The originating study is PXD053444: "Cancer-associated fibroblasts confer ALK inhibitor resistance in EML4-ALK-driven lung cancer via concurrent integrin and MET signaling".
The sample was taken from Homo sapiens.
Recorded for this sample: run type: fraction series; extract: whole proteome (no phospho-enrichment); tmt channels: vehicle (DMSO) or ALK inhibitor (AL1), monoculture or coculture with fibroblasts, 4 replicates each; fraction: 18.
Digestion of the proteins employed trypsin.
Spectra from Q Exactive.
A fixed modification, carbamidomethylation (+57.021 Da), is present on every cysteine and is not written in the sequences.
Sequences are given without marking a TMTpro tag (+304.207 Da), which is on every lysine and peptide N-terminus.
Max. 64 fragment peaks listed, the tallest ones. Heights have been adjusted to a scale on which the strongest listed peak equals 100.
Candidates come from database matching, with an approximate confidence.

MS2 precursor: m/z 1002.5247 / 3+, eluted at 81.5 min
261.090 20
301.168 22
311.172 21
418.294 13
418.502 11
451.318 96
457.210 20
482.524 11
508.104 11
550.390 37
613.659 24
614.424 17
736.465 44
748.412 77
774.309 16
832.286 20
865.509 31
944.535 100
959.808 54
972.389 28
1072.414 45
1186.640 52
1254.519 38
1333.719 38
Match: LSDQPVMEASFPNVSSFEWVK - highly likely
Molecular formula: C125[13C]14H211N27[15N]4O40S; Error: +0.7 ppm; Intensity explained: 60%; Backbone bonds with an ion: 8 of 20; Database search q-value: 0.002; Protein's organism: Homo sapiens; Observed mass: 3004.552 Da; Order not shown by the fragments: S2-Q4, P5-V6, M7-V14, S15-F17
Peak identities: 944.54 (b6), 451.32 (y1), 748.41 (b4), 1186.64 (y7), 736.47 (y3), 550.39 (y2), 865.51 (y4), 311.17 (PNV internal), 261.09 (ME internal), 457.21 (PVME internal), 418.29 (b1)